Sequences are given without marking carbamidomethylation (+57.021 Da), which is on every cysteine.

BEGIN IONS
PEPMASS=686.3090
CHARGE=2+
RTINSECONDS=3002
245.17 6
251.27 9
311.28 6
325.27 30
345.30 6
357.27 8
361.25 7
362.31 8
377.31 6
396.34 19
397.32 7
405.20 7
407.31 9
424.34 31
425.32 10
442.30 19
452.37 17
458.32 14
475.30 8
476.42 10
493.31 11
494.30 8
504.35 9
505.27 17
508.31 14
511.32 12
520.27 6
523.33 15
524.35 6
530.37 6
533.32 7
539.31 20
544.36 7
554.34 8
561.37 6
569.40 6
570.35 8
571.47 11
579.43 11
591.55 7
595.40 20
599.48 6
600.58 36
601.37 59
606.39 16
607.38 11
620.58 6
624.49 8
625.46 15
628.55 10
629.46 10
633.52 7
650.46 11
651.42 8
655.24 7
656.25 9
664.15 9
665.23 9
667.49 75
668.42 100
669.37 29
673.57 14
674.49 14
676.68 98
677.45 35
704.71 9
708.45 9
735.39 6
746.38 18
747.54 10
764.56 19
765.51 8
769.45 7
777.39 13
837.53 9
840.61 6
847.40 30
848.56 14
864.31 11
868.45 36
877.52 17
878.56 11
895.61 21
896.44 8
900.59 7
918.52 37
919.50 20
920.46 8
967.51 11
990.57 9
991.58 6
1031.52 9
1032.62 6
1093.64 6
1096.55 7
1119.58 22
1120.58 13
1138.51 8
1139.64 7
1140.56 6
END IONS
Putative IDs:
1) DCEVCISYLGR: 0.90
Modifications: only the fixed ones | Matched intensity: 10% | Backbone bonds with an ion: 7 of 10 | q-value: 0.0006 | Taxon: Homo sapiens | Termini: one end was not made by the enzyme | Order not shown by the fragments: D1-C2, L9-R11
Peak assignments: y3 at 345.30 | b3 at 405.20 | b4 at 504.35 | y4 at 508.31 | y5 at 595.40 | b5 at 664.15 | y6 at 708.45 | b6 at 777.39 | b7 at 864.31 | y7 at 868.45 | y8 at 967.51 | y9 at 1096.55

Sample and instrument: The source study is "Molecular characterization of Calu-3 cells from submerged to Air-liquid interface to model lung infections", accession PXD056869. Taxonomy: Homo sapiens. Calu-3 lung epithelial cells were grown submerged (non-polarized) or at air-liquid interface (polarized) and profiled by label-free proteomics. The study asks which pathways differ between the two culture conditions and how polarization affects SARS-CoV-2 susceptibility. Recorded for this sample: strain: Calu-3; material: lung epithelial cells. Proteins were proteolysed with trypsin. Instrument: LTQ Orbitrap Velos (fragmentation by CID). Fragment tolerance: 0.5 m/z.